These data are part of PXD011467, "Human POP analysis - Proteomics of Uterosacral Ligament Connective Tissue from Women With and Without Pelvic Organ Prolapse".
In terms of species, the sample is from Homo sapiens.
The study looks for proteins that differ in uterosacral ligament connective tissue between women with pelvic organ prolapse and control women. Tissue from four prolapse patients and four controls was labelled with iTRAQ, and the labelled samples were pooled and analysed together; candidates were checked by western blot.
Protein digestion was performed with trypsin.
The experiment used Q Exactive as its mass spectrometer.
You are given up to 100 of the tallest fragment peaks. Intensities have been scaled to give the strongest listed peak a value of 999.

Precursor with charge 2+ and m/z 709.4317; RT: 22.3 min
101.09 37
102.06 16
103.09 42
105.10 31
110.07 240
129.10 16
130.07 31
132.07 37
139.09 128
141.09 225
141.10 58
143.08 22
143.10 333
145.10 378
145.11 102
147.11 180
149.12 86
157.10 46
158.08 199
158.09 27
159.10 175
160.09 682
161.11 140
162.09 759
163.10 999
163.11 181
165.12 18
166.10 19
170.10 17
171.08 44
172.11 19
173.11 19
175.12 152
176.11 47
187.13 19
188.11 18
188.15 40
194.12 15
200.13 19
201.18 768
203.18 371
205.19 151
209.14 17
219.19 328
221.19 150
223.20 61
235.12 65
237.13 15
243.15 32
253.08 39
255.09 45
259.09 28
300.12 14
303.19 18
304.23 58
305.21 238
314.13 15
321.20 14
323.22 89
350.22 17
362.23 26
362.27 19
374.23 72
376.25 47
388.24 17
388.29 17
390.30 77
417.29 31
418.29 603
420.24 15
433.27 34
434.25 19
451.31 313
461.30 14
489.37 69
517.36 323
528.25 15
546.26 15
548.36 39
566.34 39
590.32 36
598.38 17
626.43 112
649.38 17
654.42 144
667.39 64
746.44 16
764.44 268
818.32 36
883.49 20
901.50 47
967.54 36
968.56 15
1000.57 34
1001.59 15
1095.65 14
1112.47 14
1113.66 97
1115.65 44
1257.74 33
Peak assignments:
418.29 → b1
517.36 → b2
451.31 → y1
764.44 → y4
110.07 → H immonium
305.21 → tag ion
654.42 → b3
626.43 → a3
390.30 → a1
489.37 → a2
667.39 → y3
901.50 → y5
376.25 → b4^2
566.34 → y2
967.54 → b6
1000.57 → y6
883.49 → y5-H2O
649.38 → y3-H2O
746.44 → y4-H2O
314.13 → int PTD
Best hit: [iTRAQ8plex]-LVHPTDK[iTRAQ8plex] (confidence 0.99)
Modifications: an iTRAQ 8-plex tag on the N-terminus and an iTRAQ 8-plex tag on K7; Molecular formula: C50[13C]14H108N16[15N]2O17; Backbone bonds with an ion: 6 of 6; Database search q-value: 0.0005; Observed mass: 1416.849 Da; Stretches of unproven order: none